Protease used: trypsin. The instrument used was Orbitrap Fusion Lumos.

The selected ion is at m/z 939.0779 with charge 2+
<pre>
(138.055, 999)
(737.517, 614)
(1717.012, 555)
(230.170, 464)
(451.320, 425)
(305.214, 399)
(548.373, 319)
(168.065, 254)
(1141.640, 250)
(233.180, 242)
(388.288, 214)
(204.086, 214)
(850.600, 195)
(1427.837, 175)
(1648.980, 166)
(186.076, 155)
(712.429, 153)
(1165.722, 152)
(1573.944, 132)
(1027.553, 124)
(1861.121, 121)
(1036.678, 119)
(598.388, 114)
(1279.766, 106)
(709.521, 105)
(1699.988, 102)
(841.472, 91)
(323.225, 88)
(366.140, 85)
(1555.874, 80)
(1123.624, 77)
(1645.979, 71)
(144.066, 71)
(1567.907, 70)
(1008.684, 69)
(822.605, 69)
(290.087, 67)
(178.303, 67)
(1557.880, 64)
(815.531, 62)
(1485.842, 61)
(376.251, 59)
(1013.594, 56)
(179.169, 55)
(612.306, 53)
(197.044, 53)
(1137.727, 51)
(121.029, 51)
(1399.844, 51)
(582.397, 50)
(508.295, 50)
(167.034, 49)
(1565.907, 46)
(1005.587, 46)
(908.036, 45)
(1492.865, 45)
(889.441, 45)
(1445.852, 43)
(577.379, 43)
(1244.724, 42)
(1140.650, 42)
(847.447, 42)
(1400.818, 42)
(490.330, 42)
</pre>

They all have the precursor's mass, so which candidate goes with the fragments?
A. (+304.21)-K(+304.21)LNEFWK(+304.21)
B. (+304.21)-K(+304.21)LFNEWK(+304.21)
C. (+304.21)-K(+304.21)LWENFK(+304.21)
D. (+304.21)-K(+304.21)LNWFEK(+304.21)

Choice C, (+304.21)-K(+304.21)LWENFK(+304.21).

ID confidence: 0.99
Labelled peaks:
- 305.214: whole tag
- 451.320: y1
- 598.388: y2
- 709.521: a1
- 712.429: y3
- 737.517: b1
- 822.605: a2
- 841.472: y4
- 850.600: b2
- 1008.684: a3
- 1027.553: y5
- 1036.678: b3
- 1137.727: a4
- 1165.722: b4
- 1279.766: b5